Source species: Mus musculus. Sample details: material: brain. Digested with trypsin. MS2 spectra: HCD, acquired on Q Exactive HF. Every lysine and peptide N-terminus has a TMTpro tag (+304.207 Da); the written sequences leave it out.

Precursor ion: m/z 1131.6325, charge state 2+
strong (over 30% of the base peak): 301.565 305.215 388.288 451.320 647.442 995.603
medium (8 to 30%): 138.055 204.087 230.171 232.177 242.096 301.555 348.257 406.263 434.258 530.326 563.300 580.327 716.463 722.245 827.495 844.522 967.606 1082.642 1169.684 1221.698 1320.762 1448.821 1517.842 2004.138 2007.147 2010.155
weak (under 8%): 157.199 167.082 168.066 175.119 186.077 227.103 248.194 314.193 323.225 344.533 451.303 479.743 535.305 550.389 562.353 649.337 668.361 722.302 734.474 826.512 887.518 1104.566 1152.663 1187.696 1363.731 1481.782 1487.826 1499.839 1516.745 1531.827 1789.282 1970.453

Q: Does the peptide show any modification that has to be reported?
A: Yes. On the peptide: phosphorylation on S8.

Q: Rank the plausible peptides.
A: {"EEKPEVQS[+79.9663]PVK": "99%"}

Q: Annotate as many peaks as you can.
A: 451.32 = y1, 647.44 = y3, 995.60 = b3, 305.22 = tag ion, 434.26 = b1, 967.61 = a3, 1169.68 = y8-H3PO4, 1221.70 = b5, 563.30 = b2, 716.46 = y4-H3PO4, 1320.76 = b6, 1517.84 = b8-H3PO4, 1082.64 = precursor-H3PO4++, 1448.82 = b7, 406.26 = a1, 844.52 = y5-H3PO4, 535.31 = a2, 550.39 = y2, 562.35 = internal-EK, 227.10 = internal-PE